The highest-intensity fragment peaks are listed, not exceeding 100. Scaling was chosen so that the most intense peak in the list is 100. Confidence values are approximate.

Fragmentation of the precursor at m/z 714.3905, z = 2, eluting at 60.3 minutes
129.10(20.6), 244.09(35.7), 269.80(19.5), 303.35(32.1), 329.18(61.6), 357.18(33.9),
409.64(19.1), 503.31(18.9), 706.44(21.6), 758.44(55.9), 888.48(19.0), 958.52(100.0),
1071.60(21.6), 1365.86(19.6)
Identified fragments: 758.44 y7 | 958.52 y9 | 1071.60 y10 | 244.09 b3 | 357.18 b4 | 129.10 y1-H2O | 329.18 a4
Top hit: AGDLIAEPIKGESK
Confidence: fairly confident
Calculated mass: 1426.7668 Da | Precursor mass error: -0.2 ppm | Intensity explained: 69% | Bonds covered: 4 of 13 | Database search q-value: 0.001 | From protein: DNA-directed RNA polymerase subunit beta' (rpoC, B9L7J7) | Residues: 1143-1156 | Precursor neutral mass: 1426.766 Da | Order not shown by the fragments: A1-D3, A6-E7, P8-K14

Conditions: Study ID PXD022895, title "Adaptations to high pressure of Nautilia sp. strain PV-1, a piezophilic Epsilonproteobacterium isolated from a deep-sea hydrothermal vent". This sample is of Nautilia sp. PV-1 origin. Experimental condition: strain: PV-1; material: cells; genome: NZ_CP026530. Proteins were subjected to digestion with trypsin. Spectra were acquired on Q Exactive HF.